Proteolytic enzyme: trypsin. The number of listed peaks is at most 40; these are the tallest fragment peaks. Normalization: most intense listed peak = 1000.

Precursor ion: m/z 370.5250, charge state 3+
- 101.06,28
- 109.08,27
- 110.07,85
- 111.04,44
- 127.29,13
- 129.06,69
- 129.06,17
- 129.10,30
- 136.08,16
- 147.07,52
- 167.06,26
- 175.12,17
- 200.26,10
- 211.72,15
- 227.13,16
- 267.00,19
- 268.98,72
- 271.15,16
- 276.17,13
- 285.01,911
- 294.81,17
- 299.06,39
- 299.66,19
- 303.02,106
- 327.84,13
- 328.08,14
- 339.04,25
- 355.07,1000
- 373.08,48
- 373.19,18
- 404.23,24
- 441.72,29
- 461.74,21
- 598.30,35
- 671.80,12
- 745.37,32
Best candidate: AGVHFGHQTR - highly likely
Molecular formula: C48H72N18O13
Precursor error: +0.5 ppm
Intensity explained: 11%
Bonds covered: 8 of 9
Measured neutral mass: 1108.553 Da
Residues the ladder does not order: A1-G2
Ions assigned:
- 110.07: H immonium
- 129.06: b2
- 175.12: y1
- 271.15: y4++
- 276.17: y2
- 294.81: y7+++
- 299.66: y5++
- 373.19: y6++
- 404.23: y3
- 441.72: y7++
- 598.30: y5
- 745.37: y6